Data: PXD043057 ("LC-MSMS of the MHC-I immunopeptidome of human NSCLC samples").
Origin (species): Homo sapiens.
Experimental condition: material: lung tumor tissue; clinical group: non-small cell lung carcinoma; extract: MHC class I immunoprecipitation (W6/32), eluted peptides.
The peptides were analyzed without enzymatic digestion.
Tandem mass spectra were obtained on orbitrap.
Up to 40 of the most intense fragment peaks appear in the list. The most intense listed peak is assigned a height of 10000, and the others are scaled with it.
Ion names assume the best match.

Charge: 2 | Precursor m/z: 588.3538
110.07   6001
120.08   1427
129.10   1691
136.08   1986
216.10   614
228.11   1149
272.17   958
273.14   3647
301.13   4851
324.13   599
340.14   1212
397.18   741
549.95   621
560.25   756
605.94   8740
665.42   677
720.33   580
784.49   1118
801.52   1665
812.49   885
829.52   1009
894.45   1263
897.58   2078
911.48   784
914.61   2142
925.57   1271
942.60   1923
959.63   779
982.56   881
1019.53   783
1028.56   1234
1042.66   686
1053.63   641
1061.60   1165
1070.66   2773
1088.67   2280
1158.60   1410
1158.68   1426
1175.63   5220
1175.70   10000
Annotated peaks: 120.08 imm. F, 216.10 y2-H2O, 665.42 b5-NH3, 801.52 a6, 812.49 b6-NH3, 829.52 b6, 914.61 a7, 925.57 b7-NH3, 942.60 b7, 1042.66 a8, 1053.63 b8-NH3, 1070.66 b8, 1175.70 p
Potential peptides: {"RRIKQFLQS": "90%"}
Error: -0.4 ppm; Explained intensity: 32%; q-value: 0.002; Species: Homo sapiens; Neutral mass: 1174.693 Da; Residues whose order the peaks leave open: R1-F6